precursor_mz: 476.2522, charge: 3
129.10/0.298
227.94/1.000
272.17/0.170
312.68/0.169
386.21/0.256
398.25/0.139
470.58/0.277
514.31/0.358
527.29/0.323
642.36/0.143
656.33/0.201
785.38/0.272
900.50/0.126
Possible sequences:
1. RLQEEEQKNPR (0.99)
Mods: none | Theoretical neutral mass: 1425.7324 Da | Intensity explained: 57% | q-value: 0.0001 | Observed mass: 1425.735 Da
Peaks accounted for:
129.10/0.298 unknown
227.94/1.000 unknown
272.17/0.170 y2+
312.68/0.169 unknown
386.21/0.256 y3+
398.25/0.139 b3+
470.58/0.277 p-NH3+++
514.31/0.358 y4+
527.29/0.323 b4+
642.36/0.143 y5+
656.33/0.201 b5+
785.38/0.272 b6+
900.50/0.126 unknown

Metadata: Organisms in this study: Mus musculus and Heterocephalus glaber. Peptides were generated by digestion with trypsin. Which instrument and fragmentation? Orbitrap Exploris 480 and HCD.